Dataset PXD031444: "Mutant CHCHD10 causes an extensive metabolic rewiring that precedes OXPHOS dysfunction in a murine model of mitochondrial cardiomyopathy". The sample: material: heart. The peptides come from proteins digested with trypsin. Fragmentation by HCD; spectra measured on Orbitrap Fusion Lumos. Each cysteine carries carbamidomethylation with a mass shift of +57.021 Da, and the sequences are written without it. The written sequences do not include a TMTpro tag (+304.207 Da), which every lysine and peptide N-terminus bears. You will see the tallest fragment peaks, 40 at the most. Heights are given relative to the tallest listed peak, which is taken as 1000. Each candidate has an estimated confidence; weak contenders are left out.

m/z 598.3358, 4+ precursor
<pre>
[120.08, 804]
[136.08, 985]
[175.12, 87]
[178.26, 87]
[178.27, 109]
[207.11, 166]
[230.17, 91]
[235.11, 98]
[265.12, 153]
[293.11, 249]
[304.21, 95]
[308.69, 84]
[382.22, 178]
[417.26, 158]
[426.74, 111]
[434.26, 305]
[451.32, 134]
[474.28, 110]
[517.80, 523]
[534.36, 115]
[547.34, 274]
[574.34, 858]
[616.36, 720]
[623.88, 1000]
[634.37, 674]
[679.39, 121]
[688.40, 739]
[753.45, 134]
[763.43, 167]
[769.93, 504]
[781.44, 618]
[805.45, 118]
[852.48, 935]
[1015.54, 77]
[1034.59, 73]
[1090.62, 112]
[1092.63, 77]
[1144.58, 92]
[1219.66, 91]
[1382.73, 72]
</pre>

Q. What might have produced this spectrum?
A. EISFAYEVLSNPEKR 99%

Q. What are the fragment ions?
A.
m/z 120.08: imm. F
m/z 136.08: imm. Y
m/z 175.12: y1
m/z 207.11: internal SF-CO
m/z 235.11: internal SF
m/z 265.12: internal YE-CO
m/z 293.11: internal YE
m/z 304.21: y2(2+)
m/z 417.26: y4(2+)
m/z 434.26: b1
m/z 474.28: y5(2+)
m/z 517.80: y6(2+)
m/z 547.34: b2
m/z 574.34: y7(2+)
m/z 616.36: b3-H2O
m/z 623.88: y8(2+)
m/z 634.37: b3
m/z 679.39: y9-H2O(2+)
m/z 688.40: y9(2+)
m/z 753.45: a4
m/z 763.43: b4-H2O
m/z 769.93: y10(2+)
m/z 781.44: b4
m/z 805.45: y11(2+)
m/z 852.48: b5
m/z 1015.54: b6
m/z 1034.59: y6
m/z 1144.58: b7

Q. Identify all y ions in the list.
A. y1, y2, y4, y5, y6, y7, y8, y9, y10 and y11.

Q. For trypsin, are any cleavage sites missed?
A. 1, located after K14.

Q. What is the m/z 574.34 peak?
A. The peak at m/z 574.34 is y7(2+): the last 7 residues (LSNPEKR), charge 2+.